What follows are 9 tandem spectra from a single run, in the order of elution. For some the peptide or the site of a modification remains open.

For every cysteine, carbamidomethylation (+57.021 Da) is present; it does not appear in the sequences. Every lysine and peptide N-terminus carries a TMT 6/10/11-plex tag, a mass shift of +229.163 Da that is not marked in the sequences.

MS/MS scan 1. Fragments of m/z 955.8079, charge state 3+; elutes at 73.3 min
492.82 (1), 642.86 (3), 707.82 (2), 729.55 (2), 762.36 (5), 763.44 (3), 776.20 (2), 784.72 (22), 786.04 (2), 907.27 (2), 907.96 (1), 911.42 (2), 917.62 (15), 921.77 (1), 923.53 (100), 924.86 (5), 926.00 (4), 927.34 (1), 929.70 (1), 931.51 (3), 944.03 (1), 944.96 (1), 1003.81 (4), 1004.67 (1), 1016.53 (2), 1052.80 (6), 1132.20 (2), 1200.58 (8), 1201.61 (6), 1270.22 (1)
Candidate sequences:
1) ASSATDGQLAS[Phospho]PGENGEVRPGQAK | probable
Precursor mass error: -1.8 ppm | Share of listed intensity explained: 75% | Order not fixed by the main ion series: A1-D6, G7-S11, P12-E14, N15-K24
Assigned peaks: y10++ = 642.86, y13++ = 784.72, y18++ = 1052.80, b6 = 762.36, y16-H3PO4++ = 911.42, y18-H3PO4++ = 1003.81, b11-H3PO4 = 1200.58, prec-H3PO4+++ = 923.53, b11-H3PO4 isotope = 1201.61

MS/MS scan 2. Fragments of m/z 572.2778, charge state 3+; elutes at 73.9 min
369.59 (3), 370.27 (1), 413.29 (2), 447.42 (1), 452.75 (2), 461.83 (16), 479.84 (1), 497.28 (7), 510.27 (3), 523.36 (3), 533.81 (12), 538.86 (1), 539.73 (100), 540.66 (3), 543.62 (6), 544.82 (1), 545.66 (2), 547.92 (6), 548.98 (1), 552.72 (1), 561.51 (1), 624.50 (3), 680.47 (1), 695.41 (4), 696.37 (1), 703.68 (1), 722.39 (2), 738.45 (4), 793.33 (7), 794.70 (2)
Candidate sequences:
1) VPS[Phospho]EAPSPMPTHR | secure
Precursor mass error: +0.2 ppm | Share of listed intensity explained: 73% | Order not fixed by the main ion series: V1-E4, P6-S7, P8-M9, P10-R13
Assigned peaks: y4 = 510.27, y6 = 738.45, y8++ = 461.83, y9++ = 497.28, b5 = 793.33, b4-H3PO4 = 624.50, b5-H3PO4 = 695.41, prec-H3PO4+++ = 539.73, b5-H3PO4 isotope = 696.37

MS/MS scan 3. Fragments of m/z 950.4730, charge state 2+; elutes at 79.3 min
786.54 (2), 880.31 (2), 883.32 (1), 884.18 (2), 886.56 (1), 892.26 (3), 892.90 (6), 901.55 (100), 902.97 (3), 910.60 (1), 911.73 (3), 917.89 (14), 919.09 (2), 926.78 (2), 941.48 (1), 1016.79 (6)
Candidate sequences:
1) EIQSITDES[Phospho]RGSIR | outside chance
2) EIQSITDESRGS[Phospho]IR | outside chance
3) EIQS[Phospho]ITDESRGSIR | outside chance
The peaks do not settle the modification site.
Assigned peaks under the best match: y7-H3PO4 = 786.54

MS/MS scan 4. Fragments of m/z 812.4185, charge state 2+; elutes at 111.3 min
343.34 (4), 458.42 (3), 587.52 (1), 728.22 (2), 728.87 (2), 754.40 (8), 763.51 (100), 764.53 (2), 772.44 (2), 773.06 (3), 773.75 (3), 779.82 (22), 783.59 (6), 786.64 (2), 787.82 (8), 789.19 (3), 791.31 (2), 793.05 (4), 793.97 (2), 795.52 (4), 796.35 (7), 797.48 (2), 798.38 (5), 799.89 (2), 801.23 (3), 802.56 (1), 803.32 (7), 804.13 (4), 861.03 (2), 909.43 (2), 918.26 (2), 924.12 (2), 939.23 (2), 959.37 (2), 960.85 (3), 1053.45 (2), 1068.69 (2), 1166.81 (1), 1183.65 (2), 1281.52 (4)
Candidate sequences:
1) LDLTGS[Phospho]GGTAVPAR | uncertain
2) LDLT[Phospho]GSGGTAVPAR | outside chance
3) LDLTGSGGT[Phospho]AVPAR | outside chance
The peaks do not settle the modification site.
Assigned peaks under the best match: b2 = 458.42, y12-H3PO4 = 1068.69, b6-H3PO4 = 798.38, prec-H3PO4++ = 763.51

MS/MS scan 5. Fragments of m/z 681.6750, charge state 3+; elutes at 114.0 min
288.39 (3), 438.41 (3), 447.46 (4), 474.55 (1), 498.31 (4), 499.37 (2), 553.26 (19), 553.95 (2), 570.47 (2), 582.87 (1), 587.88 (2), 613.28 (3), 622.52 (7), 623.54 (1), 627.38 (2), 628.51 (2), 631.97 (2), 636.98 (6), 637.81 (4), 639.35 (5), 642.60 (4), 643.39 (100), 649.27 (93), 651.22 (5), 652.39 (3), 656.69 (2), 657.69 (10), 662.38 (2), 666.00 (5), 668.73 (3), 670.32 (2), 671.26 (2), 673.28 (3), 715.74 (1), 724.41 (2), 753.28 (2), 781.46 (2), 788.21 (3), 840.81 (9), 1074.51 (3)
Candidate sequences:
1) LNINSS[Phospho]PDEHEPLLR | probable
Precursor mass error: -0.2 ppm | Share of listed intensity explained: 43% | Order not fixed by the main ion series: L1-S5, S6-D8, E9-H10, P12-L13, L14-R15
Assigned peaks: y2 = 288.39, y4 = 498.31, y5 = 627.38, y7++ = 447.46, y10++ = 636.98, y7-H2O++ = 438.41, y11-H2O++ = 671.26, b11-H3PO4++ = 724.41, y9++ or b3-NH3 = 553.26, prec-H3PO4+++ = 649.27, y4 isotope = 499.37

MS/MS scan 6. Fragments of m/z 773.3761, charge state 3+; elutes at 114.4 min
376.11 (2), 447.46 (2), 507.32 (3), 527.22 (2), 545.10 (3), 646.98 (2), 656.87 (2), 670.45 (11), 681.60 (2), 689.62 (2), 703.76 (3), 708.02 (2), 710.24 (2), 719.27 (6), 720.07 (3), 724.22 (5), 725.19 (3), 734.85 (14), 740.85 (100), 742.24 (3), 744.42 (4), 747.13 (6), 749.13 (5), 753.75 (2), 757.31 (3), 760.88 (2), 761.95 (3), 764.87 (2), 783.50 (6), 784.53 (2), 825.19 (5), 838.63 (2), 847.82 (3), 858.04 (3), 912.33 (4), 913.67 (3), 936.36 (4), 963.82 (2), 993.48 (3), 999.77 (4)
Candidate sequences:
1) SLDGASVS[Phospho]ENHEIYMK | uncertain
2) SLDGAS[Phospho]VSENHEIYMK | outside chance
3) S[Phospho]LDGASVSENHEIYMK | outside chance
The peaks do not settle the modification site.
Assigned peaks under the best match: y2 = 507.32, y3 = 670.45, y4 = 783.50, y8++ = 646.98, y13-H3PO4++ = 838.63, b12-H3PO4++ = 719.27, prec-H3PO4+++ = 740.85, y4 isotope = 784.53

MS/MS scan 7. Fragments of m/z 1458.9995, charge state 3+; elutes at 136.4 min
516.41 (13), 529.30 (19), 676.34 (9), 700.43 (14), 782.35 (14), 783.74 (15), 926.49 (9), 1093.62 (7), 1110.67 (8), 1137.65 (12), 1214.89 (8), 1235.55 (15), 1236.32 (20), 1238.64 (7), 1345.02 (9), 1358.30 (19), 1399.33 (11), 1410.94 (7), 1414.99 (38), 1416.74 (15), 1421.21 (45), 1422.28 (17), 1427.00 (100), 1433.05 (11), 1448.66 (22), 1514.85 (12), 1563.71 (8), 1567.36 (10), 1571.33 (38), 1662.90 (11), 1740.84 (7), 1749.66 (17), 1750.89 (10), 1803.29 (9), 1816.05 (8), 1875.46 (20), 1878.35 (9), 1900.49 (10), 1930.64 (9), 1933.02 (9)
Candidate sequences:
1) ASQPSPPAQEAGYSTLAQSYTPDHPSELPEEPSS[Phospho]PQER | favoured
2) ASQPSPPAQEAGYSTLAQSYTPDHPSELPEEPS[Phospho]SPQER | outside chance
The peaks do not settle the modification site.
Assigned peaks under the best match: y4 = 529.30, y10 = 1235.55, y35++ = 1930.64, b3 = 516.41, b5 = 700.43, b9 = 1093.62, y14-H3PO4 = 1563.71, y32-H3PO4++ = 1740.84, y10-H3PO4 or y30+++ = 1137.65

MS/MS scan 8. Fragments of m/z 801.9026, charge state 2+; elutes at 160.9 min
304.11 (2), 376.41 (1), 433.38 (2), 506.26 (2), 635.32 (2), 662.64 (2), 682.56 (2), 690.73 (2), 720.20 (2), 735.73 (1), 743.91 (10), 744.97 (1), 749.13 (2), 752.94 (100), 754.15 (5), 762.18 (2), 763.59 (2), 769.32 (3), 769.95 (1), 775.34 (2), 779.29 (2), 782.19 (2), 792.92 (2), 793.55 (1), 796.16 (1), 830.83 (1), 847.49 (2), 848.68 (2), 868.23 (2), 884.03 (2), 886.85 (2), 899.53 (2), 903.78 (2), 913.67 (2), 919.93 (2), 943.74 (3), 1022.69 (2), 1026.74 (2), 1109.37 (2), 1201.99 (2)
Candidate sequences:
1) IFLSGIT[Phospho]EEER | favoured
2) IFLS[Phospho]GITEEER | outside chance
The peaks do not settle the modification site.
Assigned peaks under the best match: b4 = 690.73, b7-H3PO4 = 943.74, prec-H3PO4++ = 752.94

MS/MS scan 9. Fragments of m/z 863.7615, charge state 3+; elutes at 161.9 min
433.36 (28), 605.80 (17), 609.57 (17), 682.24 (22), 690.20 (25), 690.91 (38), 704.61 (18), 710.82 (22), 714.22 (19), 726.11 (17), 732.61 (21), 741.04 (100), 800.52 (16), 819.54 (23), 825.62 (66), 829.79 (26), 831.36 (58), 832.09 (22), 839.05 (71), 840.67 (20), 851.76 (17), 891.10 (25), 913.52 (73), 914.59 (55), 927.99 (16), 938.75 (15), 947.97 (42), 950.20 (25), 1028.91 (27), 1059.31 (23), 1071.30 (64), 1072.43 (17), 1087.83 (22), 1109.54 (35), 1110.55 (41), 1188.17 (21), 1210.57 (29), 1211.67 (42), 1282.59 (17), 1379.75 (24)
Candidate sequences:
1) NAAGEAGLPVTPGSGPWGSAAS[Phospho]LGR | uncertain
2) NAAGEAGLPVTPGSGPWGS[Phospho]AASLGR | outside chance
The peaks do not settle the modification site.
Assigned peaks under the best match: y13 = 1282.59, y14 = 1379.75, y14++ = 690.20, y17++ = 839.05, y23++ = 1087.83, b7 = 800.52, b8 = 913.52, b10 = 1109.54, b11 = 1210.57, b11++ = 605.80, y17-H2O++ = 829.79, y15++ or y7 = 741.04, prec-H3PO4+++ = 831.36

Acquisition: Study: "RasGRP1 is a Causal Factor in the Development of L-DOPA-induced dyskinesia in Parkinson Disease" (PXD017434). The sample was taken from Mus musculus. Sample conditions: material: striatum; treatment: L-DOPA; extract: phosphopeptide enrichment (Fe-NTA). The protease used was trypsin. The measurements used Orbitrap Fusion as the mass spectrometer and CID for fragmentation. Fragments were measured at unit resolution, so match them within 0.5 m/z.